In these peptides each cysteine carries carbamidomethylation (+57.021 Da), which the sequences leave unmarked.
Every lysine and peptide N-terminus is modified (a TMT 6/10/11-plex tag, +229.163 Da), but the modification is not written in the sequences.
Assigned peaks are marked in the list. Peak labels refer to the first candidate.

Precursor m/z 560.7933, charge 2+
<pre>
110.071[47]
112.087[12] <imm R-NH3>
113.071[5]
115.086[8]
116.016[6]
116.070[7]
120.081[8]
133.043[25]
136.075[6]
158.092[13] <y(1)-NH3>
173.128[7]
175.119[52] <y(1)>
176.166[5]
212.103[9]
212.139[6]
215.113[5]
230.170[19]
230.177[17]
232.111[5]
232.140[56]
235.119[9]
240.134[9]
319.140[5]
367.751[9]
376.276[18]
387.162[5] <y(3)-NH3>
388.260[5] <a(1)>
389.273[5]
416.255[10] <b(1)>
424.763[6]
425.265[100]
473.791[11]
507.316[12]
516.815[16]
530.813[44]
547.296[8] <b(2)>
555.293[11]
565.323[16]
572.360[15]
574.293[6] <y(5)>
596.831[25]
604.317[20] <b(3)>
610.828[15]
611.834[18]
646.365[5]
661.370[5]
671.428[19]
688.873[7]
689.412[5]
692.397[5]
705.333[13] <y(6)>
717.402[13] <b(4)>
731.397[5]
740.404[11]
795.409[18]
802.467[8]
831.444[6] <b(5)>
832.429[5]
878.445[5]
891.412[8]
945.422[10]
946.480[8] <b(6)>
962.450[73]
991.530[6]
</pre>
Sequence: WMGLNDR
Estimated probability: 99%
Not ruled out: n/a
Modified residues: only the fixed ones | Formula: C46[13C]4H78N13[15N]O13S | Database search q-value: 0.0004 | Protein match: Gamma-crystallin S (Crygs, O35486) | Residues: 73-79 | Organism: Mus musculus | Residues the ladder does not order: none

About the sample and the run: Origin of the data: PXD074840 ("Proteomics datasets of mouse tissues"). The sample derives from Mus musculus. The sample: strain: C57BL/6N; sex: male and female mixed in TMT set. Digestion protease: trypsin. MS2 spectra: HCD, acquired on Orbitrap Exploris 240.